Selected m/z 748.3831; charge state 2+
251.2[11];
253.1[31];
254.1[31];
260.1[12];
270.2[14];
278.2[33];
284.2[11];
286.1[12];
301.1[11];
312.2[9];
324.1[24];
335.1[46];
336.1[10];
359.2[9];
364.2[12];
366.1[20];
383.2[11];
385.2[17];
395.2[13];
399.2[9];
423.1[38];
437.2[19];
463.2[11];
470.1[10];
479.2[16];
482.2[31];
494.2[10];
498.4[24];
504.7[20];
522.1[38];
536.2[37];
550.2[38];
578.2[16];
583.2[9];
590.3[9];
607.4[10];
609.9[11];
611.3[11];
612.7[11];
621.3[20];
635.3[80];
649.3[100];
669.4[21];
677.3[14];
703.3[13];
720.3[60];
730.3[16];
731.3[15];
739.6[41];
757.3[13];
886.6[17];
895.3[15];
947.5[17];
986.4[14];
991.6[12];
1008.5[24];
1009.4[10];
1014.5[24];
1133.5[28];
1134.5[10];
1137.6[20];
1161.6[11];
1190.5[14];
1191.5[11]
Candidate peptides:
* GTLSELREQFGMK (high)
Mods: none
Formula: C64H106N18O21S
Bond coverage: 10 of 12
Order not shown by the fragments: L3-S4, M12-K13
Fragment ions: y2 at 278.2 | y3 at 335.1 | y4 at 482.2 | y7 at 895.3 | y8 at 1008.5 | y9 at 1137.6 | y11(2+) at 669.4 | y12(2+) at 720.3 | b4 at 359.2 | b7 at 757.3 | b8 at 886.6 | b9 at 1014.5 | b10 at 1161.6 | y2-18 at 260.1 | b5-18 at 470.1 | b6-18 at 583.2 | a10 at 1133.5 | precursor-18(2+) at 739.6 | y8 isotope at 1009.4

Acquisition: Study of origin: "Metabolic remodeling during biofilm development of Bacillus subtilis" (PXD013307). This sample is of Bacillus subtilis subsp. subtilis NCIB 3610 = ATCC 6051 = DSM 10 origin. Conditions of this sample: strain: NCIB 3610; material: pellicle biofilm cells; time: 32 h. The digesting enzyme was trypsin. Fragmented by HCD. Low-resolution MS/MS; allow 0.5 m/z on fragment masses.